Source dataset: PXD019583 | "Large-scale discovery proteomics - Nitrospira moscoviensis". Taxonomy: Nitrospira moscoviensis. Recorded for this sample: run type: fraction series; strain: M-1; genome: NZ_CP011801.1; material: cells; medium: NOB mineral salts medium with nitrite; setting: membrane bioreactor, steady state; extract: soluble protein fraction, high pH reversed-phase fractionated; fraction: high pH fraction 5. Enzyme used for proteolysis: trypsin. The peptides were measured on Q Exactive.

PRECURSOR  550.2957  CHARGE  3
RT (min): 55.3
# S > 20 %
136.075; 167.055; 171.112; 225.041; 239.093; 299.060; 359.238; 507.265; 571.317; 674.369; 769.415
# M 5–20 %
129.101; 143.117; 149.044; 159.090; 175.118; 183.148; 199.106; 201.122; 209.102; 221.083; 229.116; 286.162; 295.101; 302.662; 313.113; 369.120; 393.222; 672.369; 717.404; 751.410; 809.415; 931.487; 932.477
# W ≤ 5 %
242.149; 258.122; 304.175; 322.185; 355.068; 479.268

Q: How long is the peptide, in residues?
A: Residues: 15.

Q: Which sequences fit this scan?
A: HALANPLYPTPDLAR 99%

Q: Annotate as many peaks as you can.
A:
m/z 507.265: b5
m/z 769.415: y7
m/z 136.075: imm Y
m/z 571.317: y5
m/z 359.238: y3
m/z 171.112: internal-PT-CO
m/z 932.477: y8
m/z 201.122: internal-DL-CO
m/z 175.118: y1
m/z 209.102: b2
m/z 199.106: internal-PT
m/z 229.116: internal-DL
m/z 393.222: b4
m/z 302.662: b6^2+
m/z 717.404: b7
m/z 672.369: y6
m/z 751.410: y7-H2O
m/z 286.162: y5^2+
m/z 304.175: b3-H2O
m/z 479.268: a5
m/z 322.185: b3

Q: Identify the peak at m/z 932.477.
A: The ion y8 accounts for m/z 932.477: the last 8 residues (YPTPDLAR), charge 1+.

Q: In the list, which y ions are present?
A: y1, y3, y5, y6, y7 and y8.

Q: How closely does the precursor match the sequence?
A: That is an error of -4.9 ppm, since the calculated m/z is 550.2984.

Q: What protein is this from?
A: Putative Type IV pilus biogenesis/stability protein PilW (NITMOv2_3688, A0A0K2GGJ3), residues 138 to 152.